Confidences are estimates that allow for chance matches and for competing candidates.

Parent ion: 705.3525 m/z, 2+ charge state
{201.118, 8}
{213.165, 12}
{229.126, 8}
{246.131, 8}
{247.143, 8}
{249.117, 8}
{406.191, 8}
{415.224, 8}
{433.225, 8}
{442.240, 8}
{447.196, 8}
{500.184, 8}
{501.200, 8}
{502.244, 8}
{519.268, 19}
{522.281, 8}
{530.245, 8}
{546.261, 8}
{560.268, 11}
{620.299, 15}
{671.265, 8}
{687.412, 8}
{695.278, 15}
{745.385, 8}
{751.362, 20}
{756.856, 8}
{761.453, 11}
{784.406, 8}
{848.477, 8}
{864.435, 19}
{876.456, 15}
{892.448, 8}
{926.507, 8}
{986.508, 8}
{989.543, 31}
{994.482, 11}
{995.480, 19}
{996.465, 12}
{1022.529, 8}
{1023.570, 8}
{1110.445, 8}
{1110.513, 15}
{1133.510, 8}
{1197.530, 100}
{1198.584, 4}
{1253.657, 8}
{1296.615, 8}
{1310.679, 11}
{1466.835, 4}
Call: IVSDMLMTIC(cam)AR
Posterior probability: 99%
Modified residues: carbamidomethylation on C10; Chemical formula: C58H104N16O18S3; Monoisotopic mass: 1408.6877 Da; Error: +2.0 ppm; Explained intensity: 42%; Bond coverage: 8 of 11
Peak assignments: y(2)-NH3 229.13, y(3) 406.19, b(4) 415.22, y(4)-NH3 502.24, y(4) 519.27, b(5) 546.26, y(6) 751.36, y(7) 864.44, b(9)-H2O 986.51, y(8) 995.48, y(9) 1110.51, y(10) 1197.53, y(11) 1296.62

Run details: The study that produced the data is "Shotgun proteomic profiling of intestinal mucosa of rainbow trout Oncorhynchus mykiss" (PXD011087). organism=Oncorhynchus mykiss. Conditions of this sample: material: posterior intestinal mucosa; treatment: mock exposure (sterile tryptic soya broth); time: 3 days post exposure; extract: FASP tryptic digest. Protease used: trypsin. For these measurements the instrument was TripleTOF 5600.